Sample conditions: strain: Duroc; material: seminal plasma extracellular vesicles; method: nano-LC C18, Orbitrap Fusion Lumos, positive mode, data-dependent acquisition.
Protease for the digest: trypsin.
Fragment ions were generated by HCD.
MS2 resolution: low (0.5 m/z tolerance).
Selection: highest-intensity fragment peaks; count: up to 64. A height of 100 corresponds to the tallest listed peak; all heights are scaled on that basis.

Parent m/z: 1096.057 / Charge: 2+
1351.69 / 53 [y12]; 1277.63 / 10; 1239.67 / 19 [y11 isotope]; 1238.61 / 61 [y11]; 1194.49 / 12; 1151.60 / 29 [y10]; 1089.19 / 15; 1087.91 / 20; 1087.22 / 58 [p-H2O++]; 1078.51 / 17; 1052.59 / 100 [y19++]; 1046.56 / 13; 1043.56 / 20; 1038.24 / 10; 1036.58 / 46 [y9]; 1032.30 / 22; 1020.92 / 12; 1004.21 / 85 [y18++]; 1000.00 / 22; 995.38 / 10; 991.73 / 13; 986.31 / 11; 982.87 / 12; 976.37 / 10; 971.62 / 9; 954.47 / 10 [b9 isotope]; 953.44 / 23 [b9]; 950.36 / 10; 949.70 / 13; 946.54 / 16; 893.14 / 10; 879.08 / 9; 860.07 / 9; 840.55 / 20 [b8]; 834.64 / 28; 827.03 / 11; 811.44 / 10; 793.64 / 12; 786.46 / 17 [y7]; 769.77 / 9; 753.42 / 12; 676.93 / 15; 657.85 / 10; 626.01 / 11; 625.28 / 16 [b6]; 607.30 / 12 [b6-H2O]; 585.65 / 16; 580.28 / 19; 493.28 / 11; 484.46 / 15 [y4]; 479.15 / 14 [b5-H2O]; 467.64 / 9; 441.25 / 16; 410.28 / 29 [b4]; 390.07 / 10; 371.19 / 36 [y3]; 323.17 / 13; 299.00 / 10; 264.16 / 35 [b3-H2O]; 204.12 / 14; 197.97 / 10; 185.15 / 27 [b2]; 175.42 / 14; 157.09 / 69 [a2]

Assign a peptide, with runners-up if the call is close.
SPPQSQSKLSDSYSNTLPVR
P(correct): 99%

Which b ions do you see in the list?
b2, b4, b6, b8 and b9.

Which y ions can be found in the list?
y3, y4, y7, y9, y10, y11, y12, y18 and y19.